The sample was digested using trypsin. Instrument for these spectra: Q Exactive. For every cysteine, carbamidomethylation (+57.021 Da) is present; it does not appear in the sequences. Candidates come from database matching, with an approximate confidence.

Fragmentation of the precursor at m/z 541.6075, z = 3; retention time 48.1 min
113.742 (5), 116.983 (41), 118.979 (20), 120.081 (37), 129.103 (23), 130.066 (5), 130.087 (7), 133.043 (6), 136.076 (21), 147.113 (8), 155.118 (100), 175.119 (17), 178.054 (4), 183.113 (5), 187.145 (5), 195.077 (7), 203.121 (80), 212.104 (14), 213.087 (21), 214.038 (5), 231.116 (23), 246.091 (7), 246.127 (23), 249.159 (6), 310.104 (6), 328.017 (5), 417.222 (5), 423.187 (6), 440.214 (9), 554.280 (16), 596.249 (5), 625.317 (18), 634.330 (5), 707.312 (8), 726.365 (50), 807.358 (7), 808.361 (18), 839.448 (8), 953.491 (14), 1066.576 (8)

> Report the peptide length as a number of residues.
Length: 14 residues.

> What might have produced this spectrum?
  VMNPDLNITAHQNR 0.99

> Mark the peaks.
175.119 is y1 | 203.121 is a2 | 231.116 is b2 | 417.222 is y3 | 440.214 is NPDL internal | 554.280 is y4 | 625.317 is y5 | 726.365 is y6 | 839.448 is y7 | 953.491 is y8 | 1066.576 is y9

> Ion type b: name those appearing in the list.
b2.

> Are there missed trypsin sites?
Missed cleavages: none.

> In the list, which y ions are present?
y1, y3, y4, y5, y6, y7, y8 and y9.

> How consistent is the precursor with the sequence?
theoretical_mz=541.6071; error=+0.7 ppm.